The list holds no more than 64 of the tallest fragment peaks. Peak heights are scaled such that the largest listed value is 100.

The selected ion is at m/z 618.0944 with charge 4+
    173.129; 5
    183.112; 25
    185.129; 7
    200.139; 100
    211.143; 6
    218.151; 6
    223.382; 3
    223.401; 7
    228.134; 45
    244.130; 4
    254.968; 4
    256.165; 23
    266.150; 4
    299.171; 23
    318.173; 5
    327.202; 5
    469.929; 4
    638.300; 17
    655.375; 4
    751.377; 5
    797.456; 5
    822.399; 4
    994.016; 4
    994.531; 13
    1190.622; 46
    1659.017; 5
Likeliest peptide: NLAAIAAGVEQKIPVDKIMASMAK
Confidence: 0.90
Runners-up: n/a
PTMs: none | Chemical formula: C108H189N29O32S2 | Error: -0.4 ppm | Source protein: Archaeal A1A0-type ATP synthase, subunit C (atpC, A0A060HTY0) | Position in protein: 326-349 | Protein's organism: Nitrososphaera viennensis | Observed mass: 2468.348 Da | Order taken from the database: N1-L2, A4-I13, P14-K17, M19-M22, A23-K24
Fragment matches:
a_2 200.139
y_11 1190.622
b_2 228.134
b_3 299.171
internal-LAA 256.165
y_6 638.300
internal-LA 185.129
y_2 218.151
internal-IP 211.143
y_7 751.377
internal-AAIA 327.202
internal-DK 244.130

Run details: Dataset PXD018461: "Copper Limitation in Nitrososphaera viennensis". The sample material stems from Nitrososphaera viennensis EN76. The study examines how the soil ammonia-oxidizing archaeon Nitrososphaera viennensis responds to copper limitation induced by the chelator TETA. Transcriptomics compared copper-limited and copper-replete cultures. Proteomics covered only two copper-limited cultures harvested on day 13, with no control proteomes. Sample details: strain: EN76; material: cells; treatment: copper limitation (TETA chelator); time: 13 days; extract: TRIzol protein extract. Proteins were subjected to digestion with trypsin. Mass spectrometer: Q Exactive Plus. The peak lists were processed by MaxQuant, which moves fragments of known charge to their 1+ m/z.